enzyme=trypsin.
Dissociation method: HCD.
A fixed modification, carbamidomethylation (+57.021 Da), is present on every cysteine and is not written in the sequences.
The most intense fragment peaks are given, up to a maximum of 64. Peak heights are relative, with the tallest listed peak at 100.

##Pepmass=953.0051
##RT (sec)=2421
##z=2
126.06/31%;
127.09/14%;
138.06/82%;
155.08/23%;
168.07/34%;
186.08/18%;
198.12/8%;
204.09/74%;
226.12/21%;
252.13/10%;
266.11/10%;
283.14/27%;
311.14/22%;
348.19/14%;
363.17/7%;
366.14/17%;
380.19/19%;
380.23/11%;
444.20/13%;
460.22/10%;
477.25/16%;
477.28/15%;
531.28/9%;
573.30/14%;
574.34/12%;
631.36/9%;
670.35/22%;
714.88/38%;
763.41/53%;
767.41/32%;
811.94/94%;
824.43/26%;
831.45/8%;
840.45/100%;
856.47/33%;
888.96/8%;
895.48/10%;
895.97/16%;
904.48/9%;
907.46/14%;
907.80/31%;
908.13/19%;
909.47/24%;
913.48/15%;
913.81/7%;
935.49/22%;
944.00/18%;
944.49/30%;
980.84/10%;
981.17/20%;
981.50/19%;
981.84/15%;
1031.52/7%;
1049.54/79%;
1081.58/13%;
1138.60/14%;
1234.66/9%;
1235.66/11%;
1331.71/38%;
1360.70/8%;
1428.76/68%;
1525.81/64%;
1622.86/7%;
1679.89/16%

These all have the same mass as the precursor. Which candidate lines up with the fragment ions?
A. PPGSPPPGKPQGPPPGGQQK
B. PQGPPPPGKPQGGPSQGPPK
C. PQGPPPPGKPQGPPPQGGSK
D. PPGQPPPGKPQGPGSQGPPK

Option C. Matching the b and y ions to the spectrum gives 2 for A, 21 for B, 25 for C and 18 for D.

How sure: secure
Labelled peaks: internal GP-CO (127.09); internal GP (155.08); a2 (198.12); b2 (226.12); internal GPP (252.13); b3-NH3 (266.11); b3 (283.14); y4 (348.19); b4-NH3 (363.17); b4 (380.19); internal PPGK (380.23); b5-NH3 (460.22); b5 (477.25); internal PPPGK (477.28); y6 (573.30); y7 (670.35); y15(2+) (714.88); y16(2+) (763.41); y8 (767.41); y17(2+) (811.94); y9 (824.43); y18-H2O(2+) (831.45); y18(2+) (840.45); b9 (856.47); y19-H2O(2+) (895.48); y19-NH3(2+) (895.97); y19(2+) (904.48); parent-H2O(2+) (944.00); parent-NH3(2+) (944.49); y11-H2O (1031.52); y11 (1049.54); b11 (1081.58); b12 (1138.60); y13 (1234.66); b13 (1235.66); y14 (1331.71); y15 (1428.76); y16 (1525.81); y17 (1622.86); y18 (1679.89)